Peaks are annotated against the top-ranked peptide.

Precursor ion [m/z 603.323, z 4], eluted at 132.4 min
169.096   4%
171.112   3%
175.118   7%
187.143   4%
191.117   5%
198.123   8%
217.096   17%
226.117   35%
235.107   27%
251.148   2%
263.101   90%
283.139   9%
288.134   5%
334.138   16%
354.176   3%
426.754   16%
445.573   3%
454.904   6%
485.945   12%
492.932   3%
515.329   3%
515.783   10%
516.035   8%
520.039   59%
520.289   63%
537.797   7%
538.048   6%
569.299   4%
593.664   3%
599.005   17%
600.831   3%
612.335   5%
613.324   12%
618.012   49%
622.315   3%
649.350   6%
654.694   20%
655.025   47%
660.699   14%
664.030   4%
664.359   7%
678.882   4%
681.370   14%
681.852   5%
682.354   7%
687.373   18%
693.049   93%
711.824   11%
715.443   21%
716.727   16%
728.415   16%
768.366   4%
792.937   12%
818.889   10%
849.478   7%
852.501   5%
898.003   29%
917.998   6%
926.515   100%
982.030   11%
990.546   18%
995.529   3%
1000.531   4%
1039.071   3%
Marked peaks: {"y1": 175.118, "y4": 515.329, "y6": 715.443, "y7": 852.501, "y7^2": 426.754, "y10^2": 600.831, "y11^2": 678.882, "y12^2": 728.415, "y12^3": 485.945, "y13^2": 792.937, "y14^2": 849.478, "y15^2": 898.003, "y15^3": 599.005, "y16^2": 926.515, "y16^3": 618.012, "y17^2": 990.546, "y17^3": 660.699, "y18^2": 1039.071, "y18^3": 693.049, "y18^4": 520.039, "y19^3": 716.727, "y19^4": 537.797, "b2": 263.101, "b3": 334.138, "y16-17^2": 917.998, "y17-17^2": 982.030, "a2": 235.107, "internal AP": 169.096, "internal PQ-28": 198.123, "internal PQ": 226.117, "internal HI": 251.148, "internal PQG": 283.139, "internal APQG": 354.176, "internal PQGPIE": 622.315, "y18^4 iso1": 520.289, "y19^4 iso1": 538.048}
Proposed peptides: {"FDAPQGPIEVRPNHHISQIVR": 0.99}
Theoretical neutral mass: 2409.2666 Da | Share of listed intensity explained: 76% | Cleavages seen: 14 of 20 | Order not shown by the fragments: F1-D2, P12-H14, I16-S17, Q18-V20

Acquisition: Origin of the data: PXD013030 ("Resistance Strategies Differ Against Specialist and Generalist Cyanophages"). Sample details: organism: Synechococcus; treatment: cyanophage infection. Cleaved with trypsin. The measurements used Q Exactive as the mass spectrometer and HCD for fragmentation.